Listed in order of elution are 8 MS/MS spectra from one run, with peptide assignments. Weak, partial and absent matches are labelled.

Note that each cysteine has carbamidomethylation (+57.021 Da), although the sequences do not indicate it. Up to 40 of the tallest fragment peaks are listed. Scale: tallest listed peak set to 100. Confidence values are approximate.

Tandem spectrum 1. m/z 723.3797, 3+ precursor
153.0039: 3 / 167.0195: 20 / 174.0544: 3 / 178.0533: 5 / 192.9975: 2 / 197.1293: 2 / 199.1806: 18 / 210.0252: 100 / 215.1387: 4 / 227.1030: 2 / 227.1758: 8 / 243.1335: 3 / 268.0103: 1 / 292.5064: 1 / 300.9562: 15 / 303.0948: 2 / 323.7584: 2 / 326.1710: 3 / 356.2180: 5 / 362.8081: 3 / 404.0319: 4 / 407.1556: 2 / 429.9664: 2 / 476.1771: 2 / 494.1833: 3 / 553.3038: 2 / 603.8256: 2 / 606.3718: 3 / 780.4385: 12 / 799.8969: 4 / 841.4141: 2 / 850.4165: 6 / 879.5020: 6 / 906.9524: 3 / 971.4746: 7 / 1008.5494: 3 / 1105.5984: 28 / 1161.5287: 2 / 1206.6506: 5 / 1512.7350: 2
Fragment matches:
199.1806  a2
227.1758  b2
326.1710  int PEV
356.2180  b3
407.1556  int SW(+31.99)T
553.3038  y10++
603.8256  y11++
606.3718  y5
780.4385  y7
799.8969  y14++
841.4141  y15-H2O++
850.4165  y15++
879.5020  y8
906.9524  y16++
971.4746  y17++
1008.5494  y9
1105.5984  y10
1206.6506  y11
Likeliest peptide: LIELTSSW(+31.99)TPEVSSFRVGK (high)
Theoretical neutral mass: 2167.1161 Da; Species: Arabidopsis thaliana; Precursor neutral mass: 2167.117 Da

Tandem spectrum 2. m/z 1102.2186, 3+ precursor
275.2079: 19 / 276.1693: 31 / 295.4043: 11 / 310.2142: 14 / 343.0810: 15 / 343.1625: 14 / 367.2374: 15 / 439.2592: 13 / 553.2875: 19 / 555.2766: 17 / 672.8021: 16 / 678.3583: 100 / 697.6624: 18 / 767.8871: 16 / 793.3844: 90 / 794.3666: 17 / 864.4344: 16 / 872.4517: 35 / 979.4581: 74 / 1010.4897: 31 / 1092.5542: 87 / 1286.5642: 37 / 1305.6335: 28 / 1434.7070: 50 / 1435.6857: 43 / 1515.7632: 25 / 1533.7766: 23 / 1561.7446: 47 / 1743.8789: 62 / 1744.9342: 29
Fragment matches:
275.2079  y2
276.1693  b2
310.2142  int PLV
343.1625  int VEN
555.2766  int PLAGTD
678.3583  y6
793.3844  y7
872.4517  y15++
979.4581  y8
1010.4897  y28+++
1092.5542  y9
1305.6335  b24-NH3++
1434.7070  y12
1515.7632  y13-H2O
1533.7766  y13
1561.7446  b15
1743.8789  y15
Likeliest peptide: FKPLAGTDEASLDSEPLVENVLWN(+0.98)GNMTKK (high)
Theoretical neutral mass: 3303.6333 Da; Species: Arabidopsis thaliana; Precursor neutral mass: 3303.634 Da

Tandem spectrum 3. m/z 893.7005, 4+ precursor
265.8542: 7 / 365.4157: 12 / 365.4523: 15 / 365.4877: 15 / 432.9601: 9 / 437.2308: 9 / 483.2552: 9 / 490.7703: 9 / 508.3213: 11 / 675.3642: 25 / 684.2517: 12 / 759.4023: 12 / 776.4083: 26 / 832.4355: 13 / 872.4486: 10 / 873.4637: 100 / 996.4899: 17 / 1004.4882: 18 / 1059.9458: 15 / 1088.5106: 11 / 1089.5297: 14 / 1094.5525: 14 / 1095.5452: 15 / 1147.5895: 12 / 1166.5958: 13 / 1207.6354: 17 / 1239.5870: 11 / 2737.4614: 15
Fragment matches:
437.2308  y9++
483.2552  int PKEQ
675.3642  y7
776.4083  y8
832.4355  b7
873.4637  y9
1004.4882  y10
1089.5297  b18++
1094.5525  b9
1207.6354  b10
Likeliest peptide: KAQVEEFYVITWNSPKEQIFEMPTGGAAIMR picked at isotope +1 (high)
Theoretical neutral mass: 3569.7687 Da; Precursor neutral mass: 3570.773 Da (M+1 peak)

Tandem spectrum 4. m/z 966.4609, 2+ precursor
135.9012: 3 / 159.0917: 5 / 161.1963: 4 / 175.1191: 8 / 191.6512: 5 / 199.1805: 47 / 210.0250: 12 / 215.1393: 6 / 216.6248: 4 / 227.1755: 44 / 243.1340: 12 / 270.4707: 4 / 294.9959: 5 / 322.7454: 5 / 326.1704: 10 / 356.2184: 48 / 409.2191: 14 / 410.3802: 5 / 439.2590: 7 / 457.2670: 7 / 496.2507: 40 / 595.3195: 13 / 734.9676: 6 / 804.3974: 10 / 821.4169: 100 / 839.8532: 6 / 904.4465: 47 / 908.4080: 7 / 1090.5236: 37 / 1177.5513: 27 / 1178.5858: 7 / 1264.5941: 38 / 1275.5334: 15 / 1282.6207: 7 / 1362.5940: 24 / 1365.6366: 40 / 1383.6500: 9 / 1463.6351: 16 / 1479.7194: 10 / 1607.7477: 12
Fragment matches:
159.0917  immonium W
175.1191  y1
199.1805  a2
215.1393  int LT
227.1755  b2
243.1340  int IE
326.1704  int PEV
356.2184  b3
409.2191  y3
457.2670  int IELT
496.2507  y4
595.3195  y5
804.3974  y7-NH3
821.4169  y7
904.4465  y8-H3PO4
1090.5236  y9-H3PO4
1264.5941  y11-H3PO4
1275.5334  y10
1365.6366  y12-H3PO4
Likeliest peptide: LIELTSSWT(+79.97)PEVSSFR (very high)
Theoretical neutral mass: 1930.9078 Da; Species: Arabidopsis thaliana; Precursor neutral mass: 1930.907 Da

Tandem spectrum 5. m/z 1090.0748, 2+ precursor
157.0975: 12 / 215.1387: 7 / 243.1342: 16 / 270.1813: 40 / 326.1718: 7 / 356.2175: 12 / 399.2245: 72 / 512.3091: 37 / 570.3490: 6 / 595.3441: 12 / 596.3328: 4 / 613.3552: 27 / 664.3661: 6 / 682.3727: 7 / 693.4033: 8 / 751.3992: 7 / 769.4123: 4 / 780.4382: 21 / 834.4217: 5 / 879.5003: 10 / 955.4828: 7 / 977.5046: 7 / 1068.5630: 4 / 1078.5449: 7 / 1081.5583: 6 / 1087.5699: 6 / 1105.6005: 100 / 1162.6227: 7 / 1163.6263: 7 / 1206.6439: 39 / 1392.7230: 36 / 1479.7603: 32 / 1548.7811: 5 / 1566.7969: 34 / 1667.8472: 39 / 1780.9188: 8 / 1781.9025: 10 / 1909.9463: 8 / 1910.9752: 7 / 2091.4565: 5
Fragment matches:
157.0975  b1
215.1387  int LT
243.1342  int IE
270.1813  b2
326.1718  int PEV
356.2175  int IEL
399.2245  b3
512.3091  b4
595.3441  b5-H2O
613.3552  b5
682.3727  b6-H2O
693.4033  y6
769.4123  b7-H2O
780.4382  y7
834.4217  y15++
879.5003  y8
955.4828  y17++
1081.5583  prec-NH3++
1105.6005  y10
1206.6439  y11
1392.7230  y12
1479.7603  y13
1548.7811  y14-H2O
1566.7969  y14
1667.8472  y15
1780.9188  y16
1909.9463  y17
Likeliest peptide: (+43.01)-LIELTSSWTPEVSSFRVGK (high)
Theoretical neutral mass: 2178.1321 Da; Species: Arabidopsis thaliana; Precursor neutral mass: 2178.135 Da

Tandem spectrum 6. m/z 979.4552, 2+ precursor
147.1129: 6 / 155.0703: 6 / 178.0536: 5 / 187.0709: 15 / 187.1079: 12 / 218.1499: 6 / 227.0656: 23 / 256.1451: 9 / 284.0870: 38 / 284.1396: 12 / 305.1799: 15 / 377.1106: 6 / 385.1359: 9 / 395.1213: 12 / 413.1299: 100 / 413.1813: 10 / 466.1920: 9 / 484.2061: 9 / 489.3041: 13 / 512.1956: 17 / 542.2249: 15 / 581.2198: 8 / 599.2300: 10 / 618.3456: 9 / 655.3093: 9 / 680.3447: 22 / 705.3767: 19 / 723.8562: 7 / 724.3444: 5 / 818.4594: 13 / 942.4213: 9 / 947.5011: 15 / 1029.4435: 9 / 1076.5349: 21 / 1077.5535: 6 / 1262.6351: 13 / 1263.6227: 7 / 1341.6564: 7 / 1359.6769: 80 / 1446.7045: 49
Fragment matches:
147.1129  y1
187.0709  int GE
187.1079  int VS
218.1499  y2
227.0656  b2
256.1451  int PW-CO
284.0870  b3
284.1396  int PW
305.1799  y3
385.1359  a4
395.1213  b4-H2O
413.1299  b4
413.1813  int PWE
484.2061  a5
489.3041  y5
512.1956  b5
542.2249  int PWEE
581.2198  b6-H2O
599.2300  b6
618.3456  y6
655.3093  int PWEEL
680.3447  y12++
705.3767  y7
723.8562  y13++
818.4594  y8
947.5011  y9
1076.5349  y10
1262.6351  y11
1341.6564  y12-H2O
1359.6769  y12
1446.7045  y13
Likeliest peptide: EN(-17.03)GEVSPWEELSEALSAK (moderate)
Precursor neutral mass: 1956.896 Da

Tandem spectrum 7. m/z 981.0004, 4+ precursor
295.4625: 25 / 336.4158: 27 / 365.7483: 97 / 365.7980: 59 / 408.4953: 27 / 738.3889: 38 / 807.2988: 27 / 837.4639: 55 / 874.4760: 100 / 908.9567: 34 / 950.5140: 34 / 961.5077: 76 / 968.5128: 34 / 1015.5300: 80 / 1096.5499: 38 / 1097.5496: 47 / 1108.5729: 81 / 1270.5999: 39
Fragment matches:
738.3889  b6
837.4639  b7
874.4760  y8
961.5077  y9
968.5128  b8
1015.5300  b18++
1096.5499  b10
1097.5496  b10 iso1
1108.5729  y10
Likeliest peptide: KN(-17.03)HVYLVMGAIEKEGYTLYCTVLFFSPQGQFLGK (very low)
Precursor neutral mass: 3919.972 Da

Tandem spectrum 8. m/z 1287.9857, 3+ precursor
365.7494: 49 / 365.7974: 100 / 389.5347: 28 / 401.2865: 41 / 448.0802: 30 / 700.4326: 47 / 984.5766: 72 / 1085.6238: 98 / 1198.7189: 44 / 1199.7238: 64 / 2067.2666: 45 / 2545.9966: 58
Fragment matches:
401.2865  y3
700.4326  y6
984.5766  y9
1085.6238  y10
1198.7189  y11
1199.7238  y11 iso1
Likeliest peptide: GFLASVDSYM(+15.99)NLQLGNTEEYIDGQLTGNLGEILIR picked at isotope +2 (low)
Precursor neutral mass: 3860.935 Da (M+2 peak)

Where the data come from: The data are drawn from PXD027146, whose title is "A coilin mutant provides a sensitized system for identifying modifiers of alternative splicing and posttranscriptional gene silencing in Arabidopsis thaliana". The sample comes from Arabidopsis thaliana. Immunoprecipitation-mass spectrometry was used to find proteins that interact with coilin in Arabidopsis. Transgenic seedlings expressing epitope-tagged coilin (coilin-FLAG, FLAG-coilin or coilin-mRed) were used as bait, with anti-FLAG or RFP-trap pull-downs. Conditions of this sample: strain: Col-0; material: seedlings; time: 2 weeks old. The protease used was trypsin. Instrument and fragmentation method: Q Exactive, HCD.